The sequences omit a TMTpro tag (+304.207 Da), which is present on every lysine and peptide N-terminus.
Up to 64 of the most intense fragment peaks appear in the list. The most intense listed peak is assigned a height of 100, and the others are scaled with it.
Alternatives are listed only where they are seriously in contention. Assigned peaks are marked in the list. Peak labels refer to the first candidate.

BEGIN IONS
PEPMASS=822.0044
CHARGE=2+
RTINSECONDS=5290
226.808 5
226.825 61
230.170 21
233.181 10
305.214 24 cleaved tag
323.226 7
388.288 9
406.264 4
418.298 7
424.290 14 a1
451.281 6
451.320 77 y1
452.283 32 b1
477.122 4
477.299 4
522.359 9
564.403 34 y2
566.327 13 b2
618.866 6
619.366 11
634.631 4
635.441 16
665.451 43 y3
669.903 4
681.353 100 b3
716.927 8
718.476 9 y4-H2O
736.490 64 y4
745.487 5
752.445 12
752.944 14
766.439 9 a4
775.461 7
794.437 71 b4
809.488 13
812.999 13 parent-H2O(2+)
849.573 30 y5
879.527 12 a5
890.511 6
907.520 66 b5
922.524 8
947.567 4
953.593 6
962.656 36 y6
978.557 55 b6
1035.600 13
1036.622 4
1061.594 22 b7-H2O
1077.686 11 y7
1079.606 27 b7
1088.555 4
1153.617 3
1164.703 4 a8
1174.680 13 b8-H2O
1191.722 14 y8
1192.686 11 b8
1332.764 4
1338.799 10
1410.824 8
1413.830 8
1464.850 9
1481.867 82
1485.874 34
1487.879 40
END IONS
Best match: FNDLLATLK
Confidence: 99%
Close rivals: n/a
Formula: C64[13C]14H129N13[15N]4O20 | Theoretical neutral mass: 1641.9951 Da | Bonds covered: 8 of 8 | Order not shown by the fragments: none

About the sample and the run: Cleavage enzyme: trypsin. Mass spectrometer: Orbitrap Fusion Lumos.